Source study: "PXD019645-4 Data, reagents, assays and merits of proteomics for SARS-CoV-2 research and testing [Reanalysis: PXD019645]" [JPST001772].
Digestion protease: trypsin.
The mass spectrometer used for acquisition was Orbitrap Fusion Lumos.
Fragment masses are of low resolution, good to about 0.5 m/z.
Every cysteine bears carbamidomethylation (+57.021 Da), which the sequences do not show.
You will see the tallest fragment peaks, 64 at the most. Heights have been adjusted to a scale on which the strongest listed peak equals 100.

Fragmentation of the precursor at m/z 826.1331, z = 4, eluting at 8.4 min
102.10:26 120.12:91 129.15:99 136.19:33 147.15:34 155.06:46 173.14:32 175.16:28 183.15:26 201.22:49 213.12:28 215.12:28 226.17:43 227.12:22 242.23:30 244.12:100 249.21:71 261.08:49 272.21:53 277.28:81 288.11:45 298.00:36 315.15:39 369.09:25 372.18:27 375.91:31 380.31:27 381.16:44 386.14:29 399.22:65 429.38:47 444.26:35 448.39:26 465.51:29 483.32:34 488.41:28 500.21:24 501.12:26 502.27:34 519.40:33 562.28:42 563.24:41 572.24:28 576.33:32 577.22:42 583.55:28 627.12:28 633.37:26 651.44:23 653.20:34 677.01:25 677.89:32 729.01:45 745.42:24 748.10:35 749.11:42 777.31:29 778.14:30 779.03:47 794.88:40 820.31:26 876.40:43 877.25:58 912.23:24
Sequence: GNKEFGDQAEAAQDATLTTTTFQNEDEKNK - 90%
Molecular formula: C137H213N39O56; Calculated mass: 3300.5018 Da; Precursor mass error: +0.4 ppm; Share of listed intensity explained: 24%; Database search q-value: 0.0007; Neutral mass: 3300.503 Da
Interpreted peaks: {"120.12": "imm(F)", "129.15": "y1-18", "147.15": "y1", "215.12": "b4(2+)", "261.08": "y2", "272.21": "a3", "372.18": "y3-17", "429.38": "b4", "500.21": "y4-18", "576.33": "b5", "627.12": "y10(2+)", "633.37": "y5 or b6", "745.42": "y6-17", "876.40": "y7 or b8"}